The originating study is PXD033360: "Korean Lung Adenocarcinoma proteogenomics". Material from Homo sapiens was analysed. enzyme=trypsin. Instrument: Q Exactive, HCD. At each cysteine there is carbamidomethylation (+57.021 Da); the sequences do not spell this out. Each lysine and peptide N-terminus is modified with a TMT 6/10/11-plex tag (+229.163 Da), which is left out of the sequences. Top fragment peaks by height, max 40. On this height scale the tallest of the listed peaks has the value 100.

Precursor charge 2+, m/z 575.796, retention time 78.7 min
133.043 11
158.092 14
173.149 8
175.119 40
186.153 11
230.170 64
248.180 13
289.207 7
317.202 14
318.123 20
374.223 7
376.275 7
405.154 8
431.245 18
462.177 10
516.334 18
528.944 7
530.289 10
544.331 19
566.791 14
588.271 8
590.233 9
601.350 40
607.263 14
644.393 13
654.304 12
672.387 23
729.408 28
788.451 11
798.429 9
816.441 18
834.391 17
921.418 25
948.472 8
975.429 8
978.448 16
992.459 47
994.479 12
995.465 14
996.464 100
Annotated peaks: 175.12 is y1, 607.26 is y6, 834.39 is y9, 317.20 is b1, 374.22 is b2, 431.25 is b3, 544.33 is b4, 601.35 is b5, 672.39 is b6, 729.41 is b7, 816.44 is b8, 158.09 is y1-NH3, 318.12 is y2-NH3, 405.15 is y3-NH3, 462.18 is y4-NH3, 590.23 is y6-NH3, 798.43 is b8-H2O, 289.21 is a1, 516.33 is a4, 644.39 is a6, 788.45 is a8, 566.79 is p-H2O²⁺, 133.04 is immonium C(cam), 230.17 is cleaved tag
Assignment: SGGLGAGSCR (near certain, 99%)
PTMs: only the fixed ones
Calculated monoisotopic mass: 1149.5763 Da
Explained intensity: 59%
Taxon: Homo sapiens
Specificity: one end was not made by the enzyme